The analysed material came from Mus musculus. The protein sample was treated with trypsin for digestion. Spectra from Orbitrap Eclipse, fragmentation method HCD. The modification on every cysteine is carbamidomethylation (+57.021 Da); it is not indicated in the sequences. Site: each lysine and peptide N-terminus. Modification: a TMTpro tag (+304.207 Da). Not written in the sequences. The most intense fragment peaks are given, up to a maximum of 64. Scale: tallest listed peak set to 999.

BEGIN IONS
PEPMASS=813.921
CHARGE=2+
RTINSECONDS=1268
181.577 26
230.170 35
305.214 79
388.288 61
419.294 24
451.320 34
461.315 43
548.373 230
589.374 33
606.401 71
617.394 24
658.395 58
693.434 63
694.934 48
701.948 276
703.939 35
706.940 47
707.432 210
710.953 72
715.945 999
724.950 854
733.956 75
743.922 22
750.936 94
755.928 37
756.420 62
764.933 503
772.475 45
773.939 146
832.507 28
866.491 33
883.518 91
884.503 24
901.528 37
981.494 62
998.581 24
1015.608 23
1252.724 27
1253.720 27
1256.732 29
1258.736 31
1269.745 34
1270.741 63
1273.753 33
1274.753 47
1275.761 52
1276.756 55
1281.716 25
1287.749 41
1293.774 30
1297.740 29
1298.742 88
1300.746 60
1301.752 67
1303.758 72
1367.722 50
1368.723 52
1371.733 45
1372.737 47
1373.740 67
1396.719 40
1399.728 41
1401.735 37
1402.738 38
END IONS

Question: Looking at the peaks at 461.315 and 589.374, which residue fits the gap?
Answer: Observed difference: 128.059. Matching residue: glutamine (Q). Residue mass: 128.059.

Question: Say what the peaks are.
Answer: 764.933 -> parent-H3PO4++ | 548.373 -> y2 | 305.214 -> intact tag | 981.494 -> b5-H3PO4 | 658.395 -> b3-H3PO4 | 461.315 -> b1 | 451.320 -> y1 | 589.374 -> b2 | 617.394 -> y3-H3PO4

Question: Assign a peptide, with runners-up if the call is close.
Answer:
* RQS(ph)RS(ph)PK, almost certain, 99%

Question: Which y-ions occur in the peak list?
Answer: y1 and y2.

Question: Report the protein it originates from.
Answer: MKIAA3013 protein (Scaf11, Q6ZPE9), residues 912 to 918; number of other genes with the same peptide: 1.

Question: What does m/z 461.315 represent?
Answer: Peak at m/z 461.315, assigned b1: the first residue (R), charge 1+.